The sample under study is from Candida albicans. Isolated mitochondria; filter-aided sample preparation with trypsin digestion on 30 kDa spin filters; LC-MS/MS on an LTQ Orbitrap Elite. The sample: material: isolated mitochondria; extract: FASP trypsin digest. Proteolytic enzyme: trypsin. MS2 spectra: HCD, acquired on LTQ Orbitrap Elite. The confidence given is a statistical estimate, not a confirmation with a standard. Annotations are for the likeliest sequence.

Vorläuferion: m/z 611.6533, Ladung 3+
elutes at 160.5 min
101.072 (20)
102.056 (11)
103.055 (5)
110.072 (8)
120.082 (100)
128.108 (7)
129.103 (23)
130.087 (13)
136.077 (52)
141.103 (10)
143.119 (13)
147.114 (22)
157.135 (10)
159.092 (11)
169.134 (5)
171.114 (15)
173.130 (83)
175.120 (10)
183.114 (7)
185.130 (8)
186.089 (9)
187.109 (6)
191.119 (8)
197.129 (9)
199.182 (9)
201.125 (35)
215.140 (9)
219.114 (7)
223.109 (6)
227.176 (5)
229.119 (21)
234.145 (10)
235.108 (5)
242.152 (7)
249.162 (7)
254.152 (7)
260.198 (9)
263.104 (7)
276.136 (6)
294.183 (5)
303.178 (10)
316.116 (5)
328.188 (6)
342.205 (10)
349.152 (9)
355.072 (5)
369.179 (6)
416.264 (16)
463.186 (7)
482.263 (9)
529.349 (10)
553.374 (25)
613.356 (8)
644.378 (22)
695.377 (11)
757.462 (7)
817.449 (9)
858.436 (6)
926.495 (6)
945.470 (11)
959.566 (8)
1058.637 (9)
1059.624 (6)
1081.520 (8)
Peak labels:
147.114 y1+
234.145 y2+
695.377 y6+
858.436 y7+
945.470 y8+
229.119 b2+
342.205 b3+
613.356 b6+
129.103 y1-H2O+
130.087 y1-NH3+
201.125 a2+
349.152 YGQ internal
101.072 Imm-Q
120.082 Imm-F
136.077 Imm-Y
Candidate sequences:
1. IDIISAFQSYGQYLSK: 0.99
Molecular formula: C85H129N19O26
Explained intensity: 41%
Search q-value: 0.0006
Species: Candida albicans
Observed mass: 1831.938 Da